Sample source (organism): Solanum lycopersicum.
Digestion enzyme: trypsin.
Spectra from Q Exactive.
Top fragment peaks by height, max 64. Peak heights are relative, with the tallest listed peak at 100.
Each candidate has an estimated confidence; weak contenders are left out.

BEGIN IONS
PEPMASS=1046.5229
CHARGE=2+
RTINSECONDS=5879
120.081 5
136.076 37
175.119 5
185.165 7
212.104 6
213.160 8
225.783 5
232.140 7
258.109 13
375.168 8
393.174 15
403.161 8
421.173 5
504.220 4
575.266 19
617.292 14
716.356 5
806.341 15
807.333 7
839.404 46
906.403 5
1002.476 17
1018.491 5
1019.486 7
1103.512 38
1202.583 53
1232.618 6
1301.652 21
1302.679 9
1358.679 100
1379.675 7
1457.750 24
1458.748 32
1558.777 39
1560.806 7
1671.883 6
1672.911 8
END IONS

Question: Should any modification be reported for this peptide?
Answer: No, none to report.

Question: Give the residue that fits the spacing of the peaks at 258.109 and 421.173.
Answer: That is a gap of 163.064, so it matches tyrosine (Y) (residue mass 163.063).

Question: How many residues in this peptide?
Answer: 19 residues in total.

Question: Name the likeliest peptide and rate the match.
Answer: EAGYLTVGVVTYPFSFEGR (99%)

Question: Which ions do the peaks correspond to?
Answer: y1 +R at 175.119; y2 +G at 232.140; y7 at 839.404; y8 +Y at 1002.476; y9 +T at 1103.512; y10 +V at 1202.583; y11 +V at 1301.652; y12 +G at 1358.679; y13 +V at 1457.750; y14 +T at 1558.777; y15 +L at 1671.883; b3 +EAG at 258.109; b4 +Y at 421.173; b4-H2O at 403.161; b6-H2O at 617.292; b7-H2O at 716.356; immonium F at 120.081; immonium Y at 136.076; y13 isotope at 1458.748

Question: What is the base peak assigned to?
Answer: The peak at m/z 1358.679 is the ion y12, which here means the last 12 residues (GVVTYPFSFEGR), charge 1+.

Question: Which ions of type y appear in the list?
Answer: y1, y2, y7, y8, y9, y10, y11, y12, y13, y14 and y15.

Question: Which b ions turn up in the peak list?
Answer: b3 and b4.

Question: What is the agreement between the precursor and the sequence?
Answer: Taking 1046.5229 as the calculated m/z, the error equals 0.0 ppm.